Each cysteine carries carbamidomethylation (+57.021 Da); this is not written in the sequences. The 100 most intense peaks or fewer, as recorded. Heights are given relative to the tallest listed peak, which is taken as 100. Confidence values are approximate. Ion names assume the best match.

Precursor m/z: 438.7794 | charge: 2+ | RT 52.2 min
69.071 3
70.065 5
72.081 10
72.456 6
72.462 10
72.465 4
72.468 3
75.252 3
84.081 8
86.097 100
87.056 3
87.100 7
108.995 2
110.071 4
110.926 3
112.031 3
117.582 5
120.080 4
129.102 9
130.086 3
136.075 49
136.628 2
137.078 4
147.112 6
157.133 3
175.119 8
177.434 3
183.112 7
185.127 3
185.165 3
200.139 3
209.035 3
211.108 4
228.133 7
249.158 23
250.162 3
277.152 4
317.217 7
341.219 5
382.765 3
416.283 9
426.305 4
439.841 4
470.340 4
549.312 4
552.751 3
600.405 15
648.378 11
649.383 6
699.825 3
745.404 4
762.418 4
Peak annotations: y(1) +K (147.112), y(3) +GL (317.217), y(4) +V (416.283), y(6) +AL (600.405), b(2) +YI (277.152), y(1)-H2O (129.102), y(1)-NH3 (130.086), a(2) (249.158), int(IA-CO) (157.133), int(IA) (185.127), int(ALVG) (341.219), V immonium (72.081), K-NH3 immonium (84.081), L/I immonium (86.097), Y immonium (136.075), L/I immonium isotope (87.100), Y immonium isotope (137.078), a(2) isotope (250.162)
First choice: YIALVGLK
Probability correct: 0.98
Chemical formula: C43H73N9O10
Bond coverage: 4 of 7
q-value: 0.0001
Organism: Nitrospira moscoviensis
Observed mass: 875.544 Da

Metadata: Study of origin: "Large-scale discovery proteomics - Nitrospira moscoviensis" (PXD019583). The sample was prepared from Nitrospira moscoviensis. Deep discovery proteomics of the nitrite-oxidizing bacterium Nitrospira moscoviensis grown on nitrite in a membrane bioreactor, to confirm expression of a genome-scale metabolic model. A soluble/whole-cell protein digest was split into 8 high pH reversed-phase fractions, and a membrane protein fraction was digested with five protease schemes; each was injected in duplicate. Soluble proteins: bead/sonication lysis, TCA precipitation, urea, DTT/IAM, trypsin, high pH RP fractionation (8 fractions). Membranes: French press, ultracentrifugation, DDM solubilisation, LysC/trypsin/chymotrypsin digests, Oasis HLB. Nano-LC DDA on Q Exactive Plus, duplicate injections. Experimental condition: run type: fraction series; strain: M-1; genome: NZ_CP011801.1; material: cells; medium: NOB mineral salts medium with nitrite; setting: membrane bioreactor, steady state; extract: soluble protein fraction, high pH reversed-phase fractionated; fraction: high pH fraction 7. Digestion: trypsin.